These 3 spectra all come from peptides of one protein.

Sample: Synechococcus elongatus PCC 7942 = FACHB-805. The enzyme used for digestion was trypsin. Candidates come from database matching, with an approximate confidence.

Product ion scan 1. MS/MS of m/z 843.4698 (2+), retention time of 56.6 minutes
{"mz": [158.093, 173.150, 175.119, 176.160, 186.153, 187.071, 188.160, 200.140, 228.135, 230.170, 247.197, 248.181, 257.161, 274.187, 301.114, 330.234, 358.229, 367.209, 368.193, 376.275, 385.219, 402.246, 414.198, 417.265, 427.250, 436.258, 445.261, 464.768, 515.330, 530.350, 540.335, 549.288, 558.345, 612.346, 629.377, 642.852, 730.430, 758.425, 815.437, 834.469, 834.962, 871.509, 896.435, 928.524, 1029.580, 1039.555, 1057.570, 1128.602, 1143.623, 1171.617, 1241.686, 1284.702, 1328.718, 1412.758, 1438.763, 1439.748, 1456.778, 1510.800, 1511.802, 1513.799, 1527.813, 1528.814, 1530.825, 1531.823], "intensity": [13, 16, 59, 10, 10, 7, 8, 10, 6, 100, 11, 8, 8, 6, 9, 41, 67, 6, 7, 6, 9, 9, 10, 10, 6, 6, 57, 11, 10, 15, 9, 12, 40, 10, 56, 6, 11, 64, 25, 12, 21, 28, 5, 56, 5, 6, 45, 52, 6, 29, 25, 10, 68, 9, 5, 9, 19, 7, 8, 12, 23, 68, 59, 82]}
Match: (tmt)-QSIAELGENIQVR, 0.99
Fragment matches: {"175.119": "y1", "274.187": "y2", "402.246": "y3", "515.330": "y4", "815.437": "y7", "464.768": "y8++", "1128.602": "y10", "1241.686": "y11", "1328.718": "y12", "358.229": "b1", "445.261": "b2", "558.345": "b3", "629.377": "b4", "758.425": "b5", "871.509": "b6", "928.524": "b7", "1057.570": "b8", "1171.617": "b9", "1284.702": "b10", "1412.758": "b11", "158.093": "y1-NH3", "257.161": "y2-NH3", "385.219": "y3-NH3", "427.250": "b2-H2O", "540.335": "b3-H2O", "1039.555": "b8-H2O", "330.234": "a1", "417.265": "a2", "530.350": "a3", "730.430": "a5", "1029.580": "a8", "1143.623": "a9", "834.469": "precursor-H2O++", "834.962": "precursor-NH3++", "187.071": "internal GE", "200.140": "internal NI-CO", "228.135": "internal NI", "301.114": "internal GEN", "414.198": "internal LGEN", "230.170": "cleaved tag"}

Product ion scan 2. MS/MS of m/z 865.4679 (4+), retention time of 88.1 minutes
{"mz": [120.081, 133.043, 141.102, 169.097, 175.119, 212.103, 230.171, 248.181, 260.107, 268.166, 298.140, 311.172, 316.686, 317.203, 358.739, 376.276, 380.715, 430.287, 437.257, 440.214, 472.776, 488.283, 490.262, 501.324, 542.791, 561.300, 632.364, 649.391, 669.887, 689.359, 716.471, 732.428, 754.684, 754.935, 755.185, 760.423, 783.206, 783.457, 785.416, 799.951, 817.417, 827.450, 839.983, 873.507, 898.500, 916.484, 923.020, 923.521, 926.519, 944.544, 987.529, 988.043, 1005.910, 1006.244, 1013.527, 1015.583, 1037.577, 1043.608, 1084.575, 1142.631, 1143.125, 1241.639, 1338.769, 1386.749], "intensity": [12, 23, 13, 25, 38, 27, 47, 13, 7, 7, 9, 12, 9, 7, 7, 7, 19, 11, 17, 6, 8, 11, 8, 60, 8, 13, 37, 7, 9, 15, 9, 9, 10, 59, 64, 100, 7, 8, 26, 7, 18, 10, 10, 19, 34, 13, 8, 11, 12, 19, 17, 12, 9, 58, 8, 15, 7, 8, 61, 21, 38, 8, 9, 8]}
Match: (tmt)-SIAMQIAAC(cam)PNVEFVK(tmt)VEDIPAEIAER, 0.99
Fragment matches: {"175.119": "y1", "488.283": "y4", "785.416": "y7", "898.500": "y8", "1013.527": "y9", "1241.639": "y11", "799.951": "y12++", "923.020": "y14++", "1142.631": "y18++", "317.203": "b1", "430.287": "b2", "501.324": "b3", "632.364": "b4", "760.423": "b5", "873.507": "b6", "944.544": "b7", "1015.583": "b8", "732.428": "a5", "298.140": "internal PAE", "311.172": "internal PNV", "440.214": "internal PNVE", "120.081": "imm(F)", "133.043": "imm(C(cam))", "230.171": "cleaved tag", "923.521": "y14++ iso1", "1143.125": "y18++ iso1"}

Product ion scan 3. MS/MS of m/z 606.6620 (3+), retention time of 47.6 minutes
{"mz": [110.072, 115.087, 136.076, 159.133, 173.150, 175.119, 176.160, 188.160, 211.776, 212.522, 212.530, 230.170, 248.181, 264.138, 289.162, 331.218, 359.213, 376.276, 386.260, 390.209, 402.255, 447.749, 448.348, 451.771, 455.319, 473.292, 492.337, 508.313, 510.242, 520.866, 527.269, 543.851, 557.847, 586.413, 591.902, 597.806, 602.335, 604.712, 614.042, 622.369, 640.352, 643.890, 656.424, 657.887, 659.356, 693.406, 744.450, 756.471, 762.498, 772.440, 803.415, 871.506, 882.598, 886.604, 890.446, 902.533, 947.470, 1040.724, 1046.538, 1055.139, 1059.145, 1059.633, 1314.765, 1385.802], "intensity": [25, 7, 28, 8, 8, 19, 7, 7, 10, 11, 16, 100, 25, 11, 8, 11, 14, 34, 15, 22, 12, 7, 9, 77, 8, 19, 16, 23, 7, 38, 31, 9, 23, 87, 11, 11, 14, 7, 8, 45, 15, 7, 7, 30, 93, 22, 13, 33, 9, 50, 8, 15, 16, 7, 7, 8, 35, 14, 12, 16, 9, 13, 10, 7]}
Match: (tmt)-TAAEGLVGSYIHTGGR, 0.99
Fragment matches: {"175.119": "y1", "289.162": "y3", "390.209": "y4", "527.269": "y5", "264.138": "y5++", "640.352": "y6", "803.415": "y7", "890.446": "y8", "947.470": "y9", "1046.538": "y10", "331.218": "b1", "402.255": "b2", "473.292": "b3", "602.335": "b4", "659.356": "b5", "772.440": "b6", "871.506": "b7", "510.242": "y5-NH3", "744.450": "a6", "110.072": "imm(H)", "136.076": "imm(Y)", "230.170": "cleaved tag"}
Likely co-fragmented peptide: (tmt)-EAK(tmt)DLVEAAPK(tmt)PIK(tmt) [z=4] - y1 376.276, y3 586.413, b4 902.533, y5 1040.724, b8 1314.765, b9 1385.802

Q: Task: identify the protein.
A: Elongation factor Ts (tsf, Q31K58).

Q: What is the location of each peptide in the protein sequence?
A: TAAEGLVGSYIHTGGR (56-71), SIAMQIAACPNVEFVKVEDIPAEIAER (97-123), QSIAELGENIQVR (178-190).

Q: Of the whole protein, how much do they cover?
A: Out of 221 residues, 56; that is 25%.